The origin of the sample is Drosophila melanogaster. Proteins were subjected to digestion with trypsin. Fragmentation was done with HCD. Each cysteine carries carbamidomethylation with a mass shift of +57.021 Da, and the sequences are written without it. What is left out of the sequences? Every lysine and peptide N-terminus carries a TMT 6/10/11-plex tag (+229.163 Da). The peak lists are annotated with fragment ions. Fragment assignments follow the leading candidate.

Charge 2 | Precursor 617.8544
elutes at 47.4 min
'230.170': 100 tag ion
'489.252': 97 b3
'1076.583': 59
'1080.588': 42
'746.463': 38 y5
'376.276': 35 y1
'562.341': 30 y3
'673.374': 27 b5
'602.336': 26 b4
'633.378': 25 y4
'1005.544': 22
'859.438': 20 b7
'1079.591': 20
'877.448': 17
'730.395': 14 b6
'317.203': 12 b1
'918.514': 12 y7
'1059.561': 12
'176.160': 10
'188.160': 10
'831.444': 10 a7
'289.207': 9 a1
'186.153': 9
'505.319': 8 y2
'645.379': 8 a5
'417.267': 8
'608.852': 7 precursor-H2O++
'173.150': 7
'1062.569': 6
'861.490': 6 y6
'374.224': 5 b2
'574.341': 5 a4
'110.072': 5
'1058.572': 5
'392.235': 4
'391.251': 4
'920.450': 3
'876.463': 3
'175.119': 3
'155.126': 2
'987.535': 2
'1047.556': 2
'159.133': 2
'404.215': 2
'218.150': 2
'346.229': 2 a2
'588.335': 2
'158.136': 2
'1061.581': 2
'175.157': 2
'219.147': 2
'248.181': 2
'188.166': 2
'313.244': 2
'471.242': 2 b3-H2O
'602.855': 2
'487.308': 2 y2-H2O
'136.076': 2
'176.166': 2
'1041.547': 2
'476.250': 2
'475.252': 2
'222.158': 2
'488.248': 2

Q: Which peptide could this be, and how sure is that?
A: {"SGDLAGQ(+0.98)K": "high"}

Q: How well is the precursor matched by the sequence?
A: The m/z should be 617.8558 in theory, so the error is -2.3 ppm.